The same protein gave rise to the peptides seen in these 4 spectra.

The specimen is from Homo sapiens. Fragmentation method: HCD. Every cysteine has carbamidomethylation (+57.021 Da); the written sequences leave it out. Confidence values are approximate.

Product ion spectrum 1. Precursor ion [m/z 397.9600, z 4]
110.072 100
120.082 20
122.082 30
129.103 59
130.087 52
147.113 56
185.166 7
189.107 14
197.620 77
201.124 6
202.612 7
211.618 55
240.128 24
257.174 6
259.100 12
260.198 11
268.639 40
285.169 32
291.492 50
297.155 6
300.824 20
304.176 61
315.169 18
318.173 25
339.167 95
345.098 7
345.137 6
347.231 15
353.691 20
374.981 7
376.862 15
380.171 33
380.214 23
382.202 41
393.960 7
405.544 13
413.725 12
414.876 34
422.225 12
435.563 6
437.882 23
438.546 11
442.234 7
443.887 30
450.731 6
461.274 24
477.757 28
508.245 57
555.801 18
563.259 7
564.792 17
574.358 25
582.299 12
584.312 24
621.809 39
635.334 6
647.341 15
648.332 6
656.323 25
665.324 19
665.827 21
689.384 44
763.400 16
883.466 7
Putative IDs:
1) RQHGGVAGHDLNSLK (confidence 0.90)
Fragment ions: Imm-H at 110.072; y1-H2O at 129.103; y1-NH3 at 130.087; y1 at 147.113; internal SL at 201.124; b3-H2O^2 at 202.612; b3^2 at 211.618; b4^2 at 240.128; a2 at 257.174; y2 at 260.198; b5^2 at 268.639; b2 at 285.169; internal LNS-H2O at 297.155; b9^3 at 300.824; internal LNS at 315.169; b6^2 at 318.173; b10^3 at 339.167; y3 at 347.231; b7^2 at 353.691; b11^3 at 376.862; internal QHGG at 380.171; b8^2 at 382.202; y7^2 at 413.725; b12^3 at 414.876; b3 at 422.225; y13^3 at 435.563; y8^2 at 442.234; b13^3 at 443.887; b9^2 at 450.731; y4 at 461.274; y9^2 at 477.757; b10^2 at 508.245; y11^2 at 555.801; b11^2 at 564.792; y5 at 574.358; y12^2 at 584.312; b12^2 at 621.809; b6 at 635.334; b13-H2O^2 at 656.323; b13^2 at 665.324; b13^2 iso1 at 665.827; y6 at 689.384; b8 at 763.400; y8 at 883.466

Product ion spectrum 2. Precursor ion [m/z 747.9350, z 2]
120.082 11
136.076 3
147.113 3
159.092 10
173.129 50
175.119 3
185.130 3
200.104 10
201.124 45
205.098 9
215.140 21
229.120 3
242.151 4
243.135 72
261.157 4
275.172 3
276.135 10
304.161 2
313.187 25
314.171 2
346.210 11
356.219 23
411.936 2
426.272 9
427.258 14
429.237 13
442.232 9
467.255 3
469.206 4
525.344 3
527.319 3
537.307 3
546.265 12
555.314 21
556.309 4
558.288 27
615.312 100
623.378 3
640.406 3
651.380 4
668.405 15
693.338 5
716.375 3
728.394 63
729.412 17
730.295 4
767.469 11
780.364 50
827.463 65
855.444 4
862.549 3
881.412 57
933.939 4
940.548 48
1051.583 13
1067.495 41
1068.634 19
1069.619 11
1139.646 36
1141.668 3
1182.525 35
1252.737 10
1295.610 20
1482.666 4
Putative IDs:
1) LEIAQIVLGPDAQK (confidence 0.99)
Fragment ions: y1 at 147.113; internal IA at 185.130; internal AQ at 200.104; a2 at 215.140; internal QI at 242.151; b2 at 243.135; y2 at 275.172; internal IAQ at 313.187; internal EIA at 314.171; y3 at 346.210; b3 at 356.219; internal IAQI at 426.272; b4 at 427.258; internal EIAQ at 442.232; a5 at 527.319; b5-H2O at 537.307; b5 at 555.314; y5 at 558.288; y6 at 615.312; a6 at 640.406; b6 at 668.405; y7 at 728.394; b7 at 767.469; y8 at 827.463; b8-H2O at 862.549; y9 at 940.548; y10-NH3 at 1051.583; y11 at 1139.646; y12 at 1252.737

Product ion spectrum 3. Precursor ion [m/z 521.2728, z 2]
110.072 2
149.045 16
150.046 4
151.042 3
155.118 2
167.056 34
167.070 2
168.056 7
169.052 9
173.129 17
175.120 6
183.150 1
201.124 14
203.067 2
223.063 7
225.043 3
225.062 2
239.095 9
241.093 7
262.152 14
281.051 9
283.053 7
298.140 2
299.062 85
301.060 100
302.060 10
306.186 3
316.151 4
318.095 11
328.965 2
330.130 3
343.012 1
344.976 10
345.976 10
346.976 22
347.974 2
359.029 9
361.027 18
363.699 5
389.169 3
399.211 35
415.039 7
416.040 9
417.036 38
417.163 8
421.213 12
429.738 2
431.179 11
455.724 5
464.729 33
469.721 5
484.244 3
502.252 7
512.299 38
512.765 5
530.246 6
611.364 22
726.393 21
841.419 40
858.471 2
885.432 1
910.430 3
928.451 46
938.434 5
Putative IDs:
1) LSDDVIHSR (confidence 0.99)
Fragment ions: Imm-H at 110.072; a2 at 173.129; y1 at 175.120; b2 at 201.124; internal SD at 203.067; y2 at 262.152; b3-H2O at 298.140; y5^2 at 306.186; b3 at 316.151; internal SDD at 318.095; internal DDV at 330.130; y6^2 at 363.699; y3 at 399.211; internal SDDV at 417.163; y7^2 at 421.213; b4 at 431.179; y8-H2O^2 at 455.724; y8^2 at 464.729; a5 at 502.252; y4 at 512.299; b5 at 530.246; y5 at 611.364; y6 at 726.393; y7 at 841.419; y8 at 928.451

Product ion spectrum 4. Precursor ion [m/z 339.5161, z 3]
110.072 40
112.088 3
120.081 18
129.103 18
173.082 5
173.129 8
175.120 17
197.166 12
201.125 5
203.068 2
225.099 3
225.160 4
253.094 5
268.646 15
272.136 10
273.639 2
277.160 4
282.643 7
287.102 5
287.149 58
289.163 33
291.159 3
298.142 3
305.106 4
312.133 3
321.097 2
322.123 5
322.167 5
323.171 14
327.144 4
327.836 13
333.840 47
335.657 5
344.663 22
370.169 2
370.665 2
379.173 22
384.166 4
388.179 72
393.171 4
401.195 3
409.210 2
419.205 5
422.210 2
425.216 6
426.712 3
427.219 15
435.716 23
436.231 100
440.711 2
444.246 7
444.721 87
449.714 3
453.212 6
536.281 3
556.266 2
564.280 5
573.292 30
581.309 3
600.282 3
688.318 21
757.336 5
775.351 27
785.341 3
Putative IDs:
1) KLSDHFNR (confidence 0.99)
Fragment ions: Imm-H at 110.072; Imm-R-NH3 at 112.088; Imm-F at 120.081; internal LS-CO at 173.129; y1 at 175.120; internal LS at 201.125; internal SD at 203.068; internal DH-CO at 225.099; b2-NH3 at 225.160; internal DH at 253.094; y2-NH3 at 272.136; b5-NH3^2 at 282.643; y4^2 at 287.149; y2 at 289.163; b5^2 at 291.159; prec-NH3^3 at 333.840; y5-H2O^2 at 335.657; y5^2 at 344.663; y6-H2O^2 at 379.173; y6^2 at 388.179; y3-NH3 at 419.205; b4-NH3 at 427.219; y7-H2O^2 at 435.716; y3 at 436.231; b4 at 444.246; y7^2 at 444.721; internal LSDH at 453.212; y4-NH3 at 556.266; b5-NH3 at 564.280; y4 at 573.292; b5 at 581.309; y5 at 688.318; y6-H2O at 757.336; y6 at 775.351

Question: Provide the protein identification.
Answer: Protein FAM200C (FAM200C, Q8IZ13).

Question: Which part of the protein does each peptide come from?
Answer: KLSDHFNR (46-53), RQHGGVAGHDLNSLK (53-67), LEIAQIVLGPDAQK (121-134), LSDDVIHSR (141-149).

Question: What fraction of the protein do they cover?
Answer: That is 45 of 594 residues, so 8%.